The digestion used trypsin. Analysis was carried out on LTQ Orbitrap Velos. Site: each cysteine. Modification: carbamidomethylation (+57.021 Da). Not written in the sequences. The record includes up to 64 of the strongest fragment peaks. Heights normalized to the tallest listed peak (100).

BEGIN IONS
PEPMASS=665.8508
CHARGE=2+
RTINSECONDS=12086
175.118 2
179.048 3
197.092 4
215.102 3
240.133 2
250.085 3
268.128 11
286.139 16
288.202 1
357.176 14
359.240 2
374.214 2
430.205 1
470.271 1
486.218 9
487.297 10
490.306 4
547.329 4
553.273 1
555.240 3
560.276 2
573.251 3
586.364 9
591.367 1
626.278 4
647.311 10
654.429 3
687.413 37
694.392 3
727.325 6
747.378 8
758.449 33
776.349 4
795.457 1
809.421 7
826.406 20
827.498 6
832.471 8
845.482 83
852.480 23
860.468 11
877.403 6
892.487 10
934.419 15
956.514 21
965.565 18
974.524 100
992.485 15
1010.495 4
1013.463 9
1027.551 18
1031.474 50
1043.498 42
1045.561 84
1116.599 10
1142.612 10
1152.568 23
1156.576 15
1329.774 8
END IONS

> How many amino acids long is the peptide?
13 residues.

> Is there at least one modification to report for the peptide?
Yes. What should be reported: acetylation on the N-terminus.

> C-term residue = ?
It is arginine (R).

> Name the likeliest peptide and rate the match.
[Acetyl]-ATAAESATVQALR
Match confidence: 0.99
Could also be: -

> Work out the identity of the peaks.
175.118 y(1) | 197.092 b(2)-H2O | 215.102 b(2) | 268.128 b(3)-H2O | 286.139 b(3) | 288.202 y(2) | 357.176 b(4) | 359.240 y(3) | 470.271 y(4)-NH3 | 486.218 b(5) | 487.297 y(4) | 555.240 b(6)-H2O | 573.251 b(6) | 586.364 y(5) | 626.278 b(7)-H2O | 687.413 y(6) | 727.325 b(8)-H2O | 758.449 y(7) | 845.482 y(8) | 956.514 y(9)-H2O | 974.524 y(9) | 1027.551 y(10)-H2O | 1043.498 b(11) | 1045.561 y(10) | 1116.599 y(11) | 1156.576 b(12)